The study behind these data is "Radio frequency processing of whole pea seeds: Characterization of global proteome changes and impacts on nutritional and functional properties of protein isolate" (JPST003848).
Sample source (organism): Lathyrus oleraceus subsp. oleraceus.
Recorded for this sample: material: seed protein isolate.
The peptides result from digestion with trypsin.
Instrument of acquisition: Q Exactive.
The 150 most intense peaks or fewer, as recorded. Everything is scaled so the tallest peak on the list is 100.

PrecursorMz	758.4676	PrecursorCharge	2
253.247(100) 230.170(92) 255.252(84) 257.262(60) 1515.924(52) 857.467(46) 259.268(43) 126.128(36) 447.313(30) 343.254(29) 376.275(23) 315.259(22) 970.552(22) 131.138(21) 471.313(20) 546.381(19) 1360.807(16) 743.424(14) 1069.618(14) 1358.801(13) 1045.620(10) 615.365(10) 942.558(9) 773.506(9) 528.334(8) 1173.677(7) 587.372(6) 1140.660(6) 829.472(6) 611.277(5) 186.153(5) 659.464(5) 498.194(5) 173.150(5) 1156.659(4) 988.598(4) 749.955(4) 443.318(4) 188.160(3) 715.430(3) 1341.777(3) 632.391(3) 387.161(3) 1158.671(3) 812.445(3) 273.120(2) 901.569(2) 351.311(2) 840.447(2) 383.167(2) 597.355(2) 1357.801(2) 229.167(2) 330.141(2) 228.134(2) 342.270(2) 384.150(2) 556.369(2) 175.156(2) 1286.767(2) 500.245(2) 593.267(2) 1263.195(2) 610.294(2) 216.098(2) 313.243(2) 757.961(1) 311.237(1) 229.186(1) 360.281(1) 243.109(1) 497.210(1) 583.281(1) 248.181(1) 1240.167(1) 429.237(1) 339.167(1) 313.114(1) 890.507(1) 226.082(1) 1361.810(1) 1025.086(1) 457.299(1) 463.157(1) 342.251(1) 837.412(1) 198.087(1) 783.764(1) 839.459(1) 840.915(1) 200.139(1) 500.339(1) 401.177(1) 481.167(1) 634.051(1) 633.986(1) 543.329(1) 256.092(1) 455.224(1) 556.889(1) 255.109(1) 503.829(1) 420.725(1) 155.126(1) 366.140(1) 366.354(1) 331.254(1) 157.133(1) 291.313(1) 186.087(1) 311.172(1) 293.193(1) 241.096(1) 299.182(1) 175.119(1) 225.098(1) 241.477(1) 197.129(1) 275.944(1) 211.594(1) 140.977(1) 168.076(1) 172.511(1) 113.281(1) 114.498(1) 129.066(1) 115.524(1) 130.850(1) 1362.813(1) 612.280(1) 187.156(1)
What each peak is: 376.275 -> y1 +K[TMT6plex]; 447.313 -> y2 +A; 546.381 -> y3 +V; 659.464 -> y4 +I; 773.506 -> y5 +N; 901.569 -> y6 +Q; 988.598 -> y7 +S; 1045.620 -> y8 +G; 1173.677 -> y9 +Q; 343.254 -> b1 +[TMT6plex]-I; 471.313 -> b2 +Q; 528.334 -> b3 +G; 615.365 -> b4 +S; 743.424 -> b5 +Q; 857.467 -> b6 +N; 970.552 -> b7 +I; 1069.618 -> b8 +V; 1140.660 -> b9 +A; 1156.659 -> y9-NH3; 597.355 -> b4-H2O; 839.459 -> b6-H2O; 840.447 -> b6-NH3; 315.259 -> a1; 443.318 -> a2; 500.339 -> a3; 587.372 -> a4; 715.430 -> a5; 829.472 -> a6; 942.558 -> a7; 749.955 -> precursor-NH3^2+; 1515.924 -> precursor; 255.109 -> int QGS-H2O; 273.120 -> int QGS; 330.141 -> int SQN; 387.161 -> int GSQN; 401.177 -> int QGSQ; 230.170 -> whole tag; 126.128 -> reporter; 131.138 -> reporter
Peptide call: [TMT6plex]-IQGSQNIVAK[TMT6plex]
Assignment confidence: confident
Molecular formula: C61[13C]8H120N16[15N]2O19
Theoretical neutral mass: 1514.9186 Da
Error: +1.3 ppm
Bonds covered: 9 of 9
From protein: Nuclear transport factor 2B (KIW84_052903, A0A9D4WNU8)
Residues: 42-51